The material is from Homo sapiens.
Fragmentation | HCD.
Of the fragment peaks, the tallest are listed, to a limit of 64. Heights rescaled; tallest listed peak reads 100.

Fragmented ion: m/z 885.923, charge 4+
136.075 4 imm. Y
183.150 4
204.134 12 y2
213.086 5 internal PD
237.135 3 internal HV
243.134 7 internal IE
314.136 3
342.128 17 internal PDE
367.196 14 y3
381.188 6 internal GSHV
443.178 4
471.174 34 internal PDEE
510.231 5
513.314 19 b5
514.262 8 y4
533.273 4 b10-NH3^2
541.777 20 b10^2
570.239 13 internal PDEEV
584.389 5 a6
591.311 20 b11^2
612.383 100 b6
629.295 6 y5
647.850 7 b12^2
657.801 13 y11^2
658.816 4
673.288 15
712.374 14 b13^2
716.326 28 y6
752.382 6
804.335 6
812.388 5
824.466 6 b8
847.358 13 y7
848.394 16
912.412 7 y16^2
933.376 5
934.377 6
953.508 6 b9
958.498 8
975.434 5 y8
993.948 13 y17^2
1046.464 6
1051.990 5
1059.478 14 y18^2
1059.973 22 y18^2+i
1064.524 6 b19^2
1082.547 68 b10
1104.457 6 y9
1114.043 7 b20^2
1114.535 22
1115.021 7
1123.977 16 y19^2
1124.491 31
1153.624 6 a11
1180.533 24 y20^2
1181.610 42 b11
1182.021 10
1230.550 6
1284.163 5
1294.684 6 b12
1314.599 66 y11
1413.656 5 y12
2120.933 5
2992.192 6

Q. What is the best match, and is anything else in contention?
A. RGLSVVPDEEVIEMYEGSHVPLEQMSDFYGK
Probability correct: 99%

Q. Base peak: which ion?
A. The peak at m/z 612.383 belongs to b6, i.e. the first 6 residues (RGLSVV), charge 1+.

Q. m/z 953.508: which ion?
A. m/z 953.508 represents b9, namely the first 9 residues (RGLSVVPDE), charge 1+.

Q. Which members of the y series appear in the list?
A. y2, y3, y4, y5, y6, y7, y8, y9, y11, y12, y16, y17, y18, y19 and y20.

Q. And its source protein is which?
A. 5'-nucleotidase domain-containing protein 3 (NT5DC3, Q86UY8), residues 175 to 205.